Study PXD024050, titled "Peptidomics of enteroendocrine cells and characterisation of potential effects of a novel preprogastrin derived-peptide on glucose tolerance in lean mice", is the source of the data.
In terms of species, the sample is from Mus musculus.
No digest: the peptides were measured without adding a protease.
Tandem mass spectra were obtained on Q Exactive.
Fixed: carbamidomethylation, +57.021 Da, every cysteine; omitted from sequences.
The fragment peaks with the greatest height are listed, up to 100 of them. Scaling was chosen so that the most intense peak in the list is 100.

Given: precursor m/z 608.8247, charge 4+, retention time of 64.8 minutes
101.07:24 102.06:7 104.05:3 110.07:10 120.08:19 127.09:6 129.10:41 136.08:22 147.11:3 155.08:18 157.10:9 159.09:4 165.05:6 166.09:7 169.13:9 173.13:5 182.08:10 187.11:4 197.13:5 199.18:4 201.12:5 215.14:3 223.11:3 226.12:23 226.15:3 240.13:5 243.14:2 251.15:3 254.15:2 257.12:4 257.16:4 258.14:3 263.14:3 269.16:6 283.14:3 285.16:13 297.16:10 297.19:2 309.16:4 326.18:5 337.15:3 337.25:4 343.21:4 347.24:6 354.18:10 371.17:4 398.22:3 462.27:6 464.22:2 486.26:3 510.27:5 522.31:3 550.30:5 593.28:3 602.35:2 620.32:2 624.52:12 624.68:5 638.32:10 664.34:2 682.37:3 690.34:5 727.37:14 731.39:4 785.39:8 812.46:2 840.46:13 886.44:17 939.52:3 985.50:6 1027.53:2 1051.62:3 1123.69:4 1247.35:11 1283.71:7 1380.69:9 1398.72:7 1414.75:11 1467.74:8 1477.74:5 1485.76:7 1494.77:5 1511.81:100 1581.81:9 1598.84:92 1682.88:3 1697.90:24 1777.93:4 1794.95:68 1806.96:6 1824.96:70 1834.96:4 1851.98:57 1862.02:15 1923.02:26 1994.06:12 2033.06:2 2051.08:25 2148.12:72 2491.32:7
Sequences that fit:
1) VGQPGAAGPVSPMCPGRIRHFKI, 99%
Elemental formula: C107H174N34O27S2 | Mass error: -1.3 ppm | Intensity explained: 66% | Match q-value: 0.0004 | From protein: Alpha-2-HS-glycoprotein (Ahsg, P29699) | Location: 323-345
Fragment annotation: {"101.07": "imm. Q", "104.05": "imm. M", "110.07": "imm. H", "120.08": "imm. F", "127.09": "internal PG-CO", "129.10": "a(2)", "155.08": "internal PG", "157.10": "b(2)", "169.13": "internal PV-CO", "187.11": "internal VS", "197.13": "internal PV", "226.12": "internal QP", "254.15": "internal GPV", "257.12": "internal GAAG", "257.16": "a(3)", "283.14": "internal GQP", "285.16": "b(3)", "297.16": "internal PGAA", "354.18": "internal QPGA", "510.27": "b(6)", "620.32": "b(8)-H2O", "638.32": "b(8)", "840.46": "y(14)-H2O++", "1123.69": "y(9)", "1283.71": "y(10)", "1414.75": "y(11)", "1494.77": "y(12)-NH3", "1511.81": "y(12)", "1581.81": "y(13)-NH3", "1598.84": "y(13)", "1697.90": "y(14)", "1777.93": "y(15)-NH3", "1794.95": "y(15)", "1834.96": "y(16)-NH3", "1851.98": "y(16)", "1923.02": "y(17)", "1994.06": "y(18)", "2033.06": "y(19)-H2O", "2051.08": "y(19)", "2148.12": "y(20)"}